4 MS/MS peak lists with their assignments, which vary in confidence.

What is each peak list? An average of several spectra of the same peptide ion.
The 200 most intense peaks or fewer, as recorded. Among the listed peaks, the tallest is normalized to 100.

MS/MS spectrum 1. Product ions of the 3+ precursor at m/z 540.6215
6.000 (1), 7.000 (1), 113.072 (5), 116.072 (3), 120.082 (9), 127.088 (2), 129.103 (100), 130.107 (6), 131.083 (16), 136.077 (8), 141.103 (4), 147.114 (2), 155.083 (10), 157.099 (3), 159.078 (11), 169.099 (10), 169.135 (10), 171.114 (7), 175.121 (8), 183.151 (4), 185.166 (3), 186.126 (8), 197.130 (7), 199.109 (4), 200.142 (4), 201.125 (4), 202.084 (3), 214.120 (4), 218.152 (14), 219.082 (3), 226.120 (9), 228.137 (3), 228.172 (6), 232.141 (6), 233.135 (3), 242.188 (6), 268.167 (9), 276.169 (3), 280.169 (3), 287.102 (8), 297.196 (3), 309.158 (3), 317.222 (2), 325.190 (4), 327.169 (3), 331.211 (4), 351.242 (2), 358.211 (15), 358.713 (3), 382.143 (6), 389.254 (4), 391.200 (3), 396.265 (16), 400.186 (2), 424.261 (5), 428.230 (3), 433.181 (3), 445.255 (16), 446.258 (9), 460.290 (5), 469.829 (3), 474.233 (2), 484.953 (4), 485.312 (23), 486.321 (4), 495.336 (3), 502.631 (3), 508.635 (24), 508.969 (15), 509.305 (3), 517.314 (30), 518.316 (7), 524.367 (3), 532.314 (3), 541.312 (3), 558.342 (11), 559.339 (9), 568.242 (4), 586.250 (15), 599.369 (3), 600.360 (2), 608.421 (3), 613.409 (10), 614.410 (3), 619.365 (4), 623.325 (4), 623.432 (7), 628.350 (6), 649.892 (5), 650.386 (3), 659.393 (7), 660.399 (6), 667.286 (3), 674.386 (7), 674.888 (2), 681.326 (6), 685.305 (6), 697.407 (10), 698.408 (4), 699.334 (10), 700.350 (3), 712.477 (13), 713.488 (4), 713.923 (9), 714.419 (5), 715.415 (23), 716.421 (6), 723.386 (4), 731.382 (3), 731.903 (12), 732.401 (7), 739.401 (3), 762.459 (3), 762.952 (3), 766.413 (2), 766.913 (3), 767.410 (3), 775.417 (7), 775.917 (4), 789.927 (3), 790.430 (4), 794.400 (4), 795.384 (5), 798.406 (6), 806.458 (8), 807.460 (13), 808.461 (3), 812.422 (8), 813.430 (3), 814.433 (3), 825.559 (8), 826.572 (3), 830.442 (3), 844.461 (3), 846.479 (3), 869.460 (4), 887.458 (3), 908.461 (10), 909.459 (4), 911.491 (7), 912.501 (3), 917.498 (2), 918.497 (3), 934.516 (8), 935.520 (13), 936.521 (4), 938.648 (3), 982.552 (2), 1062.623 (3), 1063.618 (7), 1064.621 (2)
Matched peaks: 175.12 y1; 232.14 y2; 331.21 y3; 445.26 y4; 558.34 y5; 659.39 y6; 806.46 y7; 934.52 y8; 1062.62 y9; 674.39 y12^2; 159.08 b2; 723.39 b14^2; 428.23 y4-NH3; 917.50 y8-NH3; 766.41 y14-NH3^2; 131.08 a2; 120.08 Imm-F; 446.26 y4+i; 660.40 y6+i; 674.89 y12^2+i; 766.91 y14-NH3^2+i; 767.41 y14-NH3^2+2i
Best hit: ASNGN(deam)LKQFTINVGR
Confidence: low
Next best: ASN(deam)GNLKQFTINVGR - very low

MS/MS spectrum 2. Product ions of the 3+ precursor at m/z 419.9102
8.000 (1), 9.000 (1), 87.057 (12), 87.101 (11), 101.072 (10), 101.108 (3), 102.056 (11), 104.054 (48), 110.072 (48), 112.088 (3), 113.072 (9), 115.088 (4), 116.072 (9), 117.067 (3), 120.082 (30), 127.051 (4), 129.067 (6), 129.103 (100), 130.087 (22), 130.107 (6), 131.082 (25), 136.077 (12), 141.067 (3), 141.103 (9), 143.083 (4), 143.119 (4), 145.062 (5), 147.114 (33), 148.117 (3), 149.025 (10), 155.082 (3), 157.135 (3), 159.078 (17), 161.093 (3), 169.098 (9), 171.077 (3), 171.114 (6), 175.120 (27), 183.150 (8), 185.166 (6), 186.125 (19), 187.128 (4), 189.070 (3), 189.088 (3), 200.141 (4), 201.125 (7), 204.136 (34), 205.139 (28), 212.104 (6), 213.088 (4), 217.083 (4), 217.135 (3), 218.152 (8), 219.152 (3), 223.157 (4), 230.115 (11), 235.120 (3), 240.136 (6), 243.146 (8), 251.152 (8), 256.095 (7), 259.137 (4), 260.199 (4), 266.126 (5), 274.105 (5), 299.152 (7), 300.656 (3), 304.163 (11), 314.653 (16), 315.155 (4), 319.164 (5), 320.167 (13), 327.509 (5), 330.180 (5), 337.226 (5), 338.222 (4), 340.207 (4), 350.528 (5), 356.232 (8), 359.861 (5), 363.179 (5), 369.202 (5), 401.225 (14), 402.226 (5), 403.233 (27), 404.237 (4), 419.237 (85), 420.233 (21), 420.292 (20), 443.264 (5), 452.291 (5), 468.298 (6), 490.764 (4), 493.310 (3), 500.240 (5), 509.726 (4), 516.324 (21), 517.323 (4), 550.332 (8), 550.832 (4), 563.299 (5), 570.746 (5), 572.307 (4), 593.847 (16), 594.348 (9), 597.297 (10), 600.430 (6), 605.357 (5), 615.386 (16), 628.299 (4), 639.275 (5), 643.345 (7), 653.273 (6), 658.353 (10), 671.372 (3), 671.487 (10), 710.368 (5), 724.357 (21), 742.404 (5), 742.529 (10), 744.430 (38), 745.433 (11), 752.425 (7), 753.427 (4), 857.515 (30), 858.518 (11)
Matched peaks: 175.12 y1; 304.16 y2; 403.23 y3; 615.39 y5; 744.43 y6; 857.52 y7; 493.31 y8^2; 550.33 y10^2; 593.85 y11^2; 159.08 b2; 643.35 b7; 141.07 b2-H2O; 131.08 a2; 243.15 GGK internal; 330.18 SGGK internal; 356.23 GGKI internal; 101.11 Imm-K; 102.06 Imm-E; 112.09 Imm-R-NH3; 404.24 y3+i; 550.83 y10^2+i; 594.35 y11^2+i; 745.43 y6+i; 858.52 y7+i
Best hit: ASGGKIEVLVER
Confidence: very high

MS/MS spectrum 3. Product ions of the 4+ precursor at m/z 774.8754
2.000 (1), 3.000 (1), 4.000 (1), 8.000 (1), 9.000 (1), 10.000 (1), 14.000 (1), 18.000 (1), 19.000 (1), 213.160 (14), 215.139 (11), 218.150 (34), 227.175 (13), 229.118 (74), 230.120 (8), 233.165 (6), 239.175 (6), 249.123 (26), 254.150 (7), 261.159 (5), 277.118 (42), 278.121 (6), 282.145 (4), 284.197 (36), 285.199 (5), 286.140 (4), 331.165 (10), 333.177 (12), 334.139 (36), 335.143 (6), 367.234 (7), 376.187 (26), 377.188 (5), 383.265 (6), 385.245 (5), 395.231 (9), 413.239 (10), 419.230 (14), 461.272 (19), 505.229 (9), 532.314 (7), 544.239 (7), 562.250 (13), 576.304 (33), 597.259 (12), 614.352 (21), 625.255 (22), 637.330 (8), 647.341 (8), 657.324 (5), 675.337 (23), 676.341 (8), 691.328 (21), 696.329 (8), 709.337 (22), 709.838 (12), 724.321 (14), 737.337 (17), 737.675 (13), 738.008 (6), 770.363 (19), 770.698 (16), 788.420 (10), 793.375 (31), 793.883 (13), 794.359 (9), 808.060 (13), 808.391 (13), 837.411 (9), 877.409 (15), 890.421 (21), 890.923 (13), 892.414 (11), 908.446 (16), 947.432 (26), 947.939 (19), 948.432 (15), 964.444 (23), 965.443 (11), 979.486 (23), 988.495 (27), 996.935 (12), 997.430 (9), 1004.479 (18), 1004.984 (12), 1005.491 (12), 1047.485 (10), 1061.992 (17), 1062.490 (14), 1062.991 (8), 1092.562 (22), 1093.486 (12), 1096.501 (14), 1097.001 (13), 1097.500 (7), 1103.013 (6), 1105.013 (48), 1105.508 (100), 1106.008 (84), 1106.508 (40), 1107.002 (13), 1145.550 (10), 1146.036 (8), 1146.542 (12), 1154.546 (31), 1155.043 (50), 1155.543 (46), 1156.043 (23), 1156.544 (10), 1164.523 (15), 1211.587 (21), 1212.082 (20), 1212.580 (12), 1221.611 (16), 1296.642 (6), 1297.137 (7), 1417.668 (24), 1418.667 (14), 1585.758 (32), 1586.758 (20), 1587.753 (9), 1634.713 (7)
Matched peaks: 218.15 y2; 333.18 y3; 461.27 y4; 576.30 y5; 691.33 y6; 877.41 y7; 964.44 y8; 1093.49 y9; 1164.52 y10; 1417.67 y13; 709.34 y13^2; 1585.76 y15; 793.38 y15^2; 890.42 y17^2; 1004.48 y19^2; 1061.99 y20^2; 1105.51 y21^2; 737.34 y21^3; 1155.04 y22^2; 770.36 y22^3; 1211.59 y23^2; 808.06 y23^3; 1296.64 y25^2; 229.12 b2; 376.19 b3; 505.23 b4; 562.25 b5; 675.34 b6; 788.42 b7; 1096.50 y21-H2O^2; 1146.04 y22-H2O^2; 544.24 b5-H2O; 657.32 b6-H2O; 908.45 b18-H2O^2; 647.34 a6; 213.16 LV internal; 227.18 LL internal; 233.17 LF-CO internal; 249.12 FE-CO internal; 254.15 PGV internal; 261.16 LF internal; 277.12 FE internal; 284.20 GLL internal; 286.14 LDG internal; 334.14 FEG internal; 383.27 GLLV internal; 413.24 EGLL internal; 230.12 b2+i; 278.12 FE internal+i; 285.20 GLL internal+i; 335.14 FEG internal+i; 377.19 b3+i; 676.34 b6+i; 709.84 y13^2+i; 737.68 y21^3+i; 738.01 y21^3+2i; 770.70 y22^3+i; 793.88 y15^2+i; 808.39 y23^3+i; 890.92 y17^2+i; 965.44 y8+i; 1004.98 y19^2+i; 1005.49 y19^2+2i; 1062.49 y20^2+i; 1062.99 y20^2+2i; 1097.00 y21-H2O^2+i; 1097.50 y21-H2O^2+2i; 1106.01 y21^2+i; 1106.51 y21^2+2i; 1107.00 y21^2+3i; 1146.54 y22-H2O^2+i; 1155.54 y22^2+i; 1156.04 y22^2+2i; 1156.54 y22^2+3i; 1212.08 y23^2+i; 1212.58 y23^2+2i; 1297.14 y25^2+i; 1418.67 y13+i; 1586.76 y15+i; 1587.75 y15+2i
Best hit: DLFEGLLVSDLDGHPAPGVAESWDN(deam)KDAK
Confidence: very high

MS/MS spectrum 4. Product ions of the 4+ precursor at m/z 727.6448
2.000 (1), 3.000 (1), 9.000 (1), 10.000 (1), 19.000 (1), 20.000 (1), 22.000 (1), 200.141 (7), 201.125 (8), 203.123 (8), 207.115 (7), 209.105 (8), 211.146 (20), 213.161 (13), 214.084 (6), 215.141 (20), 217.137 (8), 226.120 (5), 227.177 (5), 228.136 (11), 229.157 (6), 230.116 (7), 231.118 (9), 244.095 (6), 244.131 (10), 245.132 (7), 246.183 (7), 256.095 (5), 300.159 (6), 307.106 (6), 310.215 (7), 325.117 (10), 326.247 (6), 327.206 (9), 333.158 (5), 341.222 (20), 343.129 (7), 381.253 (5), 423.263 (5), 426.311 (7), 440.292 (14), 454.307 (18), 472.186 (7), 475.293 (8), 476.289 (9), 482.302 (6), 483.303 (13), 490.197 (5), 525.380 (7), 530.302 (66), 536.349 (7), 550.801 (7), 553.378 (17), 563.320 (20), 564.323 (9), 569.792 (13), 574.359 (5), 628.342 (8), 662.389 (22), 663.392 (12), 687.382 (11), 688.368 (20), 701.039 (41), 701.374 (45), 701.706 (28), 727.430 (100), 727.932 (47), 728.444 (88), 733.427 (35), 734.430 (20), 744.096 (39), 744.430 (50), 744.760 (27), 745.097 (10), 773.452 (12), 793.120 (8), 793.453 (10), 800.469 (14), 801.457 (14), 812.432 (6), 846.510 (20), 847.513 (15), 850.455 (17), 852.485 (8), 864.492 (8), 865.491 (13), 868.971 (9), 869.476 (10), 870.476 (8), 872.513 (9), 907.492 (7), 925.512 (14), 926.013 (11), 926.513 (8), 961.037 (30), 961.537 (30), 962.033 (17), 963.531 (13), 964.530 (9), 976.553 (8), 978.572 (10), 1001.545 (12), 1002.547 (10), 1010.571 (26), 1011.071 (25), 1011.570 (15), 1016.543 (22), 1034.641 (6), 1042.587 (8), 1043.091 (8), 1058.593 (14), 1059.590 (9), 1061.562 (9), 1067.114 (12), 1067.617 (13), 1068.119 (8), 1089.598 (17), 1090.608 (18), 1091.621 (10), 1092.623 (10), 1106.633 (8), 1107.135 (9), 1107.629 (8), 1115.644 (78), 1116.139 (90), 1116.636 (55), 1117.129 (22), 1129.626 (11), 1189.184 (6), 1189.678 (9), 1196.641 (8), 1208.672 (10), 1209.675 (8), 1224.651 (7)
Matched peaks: 475.29 y4; 574.36 y5; 530.30 y9^2; 1196.64 y10; 812.43 y14^2; 868.97 y15^2; 925.51 y16^2; 961.04 y17^2; 1010.57 y18^2; 1067.11 y19^2; 1115.64 y20^2; 744.10 y20^3; 1189.18 y21^2; 793.12 y21^3; 300.16 b3; 1106.63 y20-H2O^2; 310.22 PLV internal; 326.25 LLV internal; 381.25 PLVA internal; 744.43 y20^3+i; 744.76 y20^3+2i; 745.10 y20^3+3i; 793.45 y21^3+i; 869.48 y15^2+i; 926.01 y16^2+i; 926.51 y16^2+2i; 961.54 y17^2+i; 962.03 y17^2+2i; 1011.07 y18^2+i; 1011.57 y18^2+2i; 1067.62 y19^2+i; 1068.12 y19^2+2i; 1107.14 y20-H2O^2+i; 1107.63 y20-H2O^2+2i; 1116.14 y20^2+i; 1116.64 y20^2+2i; 1117.13 y20^2+3i; 1189.68 y21^2+i
Best hit: AVEGSSFPLVALLVRGDHELNEVKAEK
Confidence: very high

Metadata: Taxon: Escherichia coli. Fragmentation was carried out by HCD.